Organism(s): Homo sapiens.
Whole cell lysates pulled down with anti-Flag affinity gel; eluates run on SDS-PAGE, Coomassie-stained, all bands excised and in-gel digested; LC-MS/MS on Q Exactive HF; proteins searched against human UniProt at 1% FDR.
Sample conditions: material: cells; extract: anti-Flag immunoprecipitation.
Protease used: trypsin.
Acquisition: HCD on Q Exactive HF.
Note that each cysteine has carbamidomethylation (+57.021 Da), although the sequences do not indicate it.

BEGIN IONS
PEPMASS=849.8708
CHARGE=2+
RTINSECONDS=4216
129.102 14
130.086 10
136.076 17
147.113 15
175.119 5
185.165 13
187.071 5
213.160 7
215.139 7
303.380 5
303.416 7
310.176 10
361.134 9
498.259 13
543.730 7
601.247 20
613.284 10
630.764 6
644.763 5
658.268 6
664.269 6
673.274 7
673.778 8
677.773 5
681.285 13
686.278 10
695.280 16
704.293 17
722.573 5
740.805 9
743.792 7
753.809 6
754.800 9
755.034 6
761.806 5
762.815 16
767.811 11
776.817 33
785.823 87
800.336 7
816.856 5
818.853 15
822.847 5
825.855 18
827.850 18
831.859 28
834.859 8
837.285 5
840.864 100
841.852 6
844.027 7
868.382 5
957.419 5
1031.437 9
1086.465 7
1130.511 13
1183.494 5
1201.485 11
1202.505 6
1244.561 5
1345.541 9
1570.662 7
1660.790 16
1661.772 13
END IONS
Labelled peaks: 129.102: y1-18, 130.086: y1-17, 136.076: imm. Y, 147.113: y1, 185.165: a2, 213.160: b2, 310.176: y2, 498.259: y4, 613.284: y5, 677.773: y11-18^2+, 743.792: y12^2+, 800.336: y13^2+, 837.285: y7, 840.864: precursor-18^2+, 1086.465: b9, 1201.485: b10
Proposed sequence: VLNSYWVGEDSTYK + a calcium ion in place of two protons (+37.947 Da) (site open) (0.90)
Species: Homo sapiens; Neutral mass: 1697.727 Da